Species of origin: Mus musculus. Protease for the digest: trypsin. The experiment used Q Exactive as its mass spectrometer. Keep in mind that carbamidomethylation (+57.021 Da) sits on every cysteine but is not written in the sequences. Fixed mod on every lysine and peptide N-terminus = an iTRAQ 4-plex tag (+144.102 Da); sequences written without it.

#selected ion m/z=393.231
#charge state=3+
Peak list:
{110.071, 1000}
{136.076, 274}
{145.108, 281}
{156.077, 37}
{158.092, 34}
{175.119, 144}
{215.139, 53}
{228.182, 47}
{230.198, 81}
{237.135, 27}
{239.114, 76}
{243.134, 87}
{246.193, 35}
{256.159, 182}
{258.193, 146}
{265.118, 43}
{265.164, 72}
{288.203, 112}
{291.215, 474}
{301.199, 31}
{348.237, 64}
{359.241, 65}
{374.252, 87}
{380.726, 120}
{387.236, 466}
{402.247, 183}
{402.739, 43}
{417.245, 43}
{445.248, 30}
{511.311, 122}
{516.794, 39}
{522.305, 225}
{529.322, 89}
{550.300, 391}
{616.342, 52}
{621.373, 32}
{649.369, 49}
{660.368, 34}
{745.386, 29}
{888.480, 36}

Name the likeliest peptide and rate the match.
IEYVHTK
Estimated probability: 0.90
Runners-up: none in contention

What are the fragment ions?
110.071 imm H, 291.215 y1, 387.236 b2, 550.300 b3, 145.108 whole tag, 136.076 imm Y, 522.305 a3, 256.159 y3-H2O++, 258.193 b1, 511.311 y3-H2O, 529.322 y3, 374.252 y2-H2O, 230.198 a1, 239.114 internal HT, 265.164 y3++, 359.241 a2, 649.369 b4, 621.373 a4, 237.135 internal VH

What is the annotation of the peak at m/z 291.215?
That's y1 at m/z 291.215, in other words the last residue (K), charge 1+.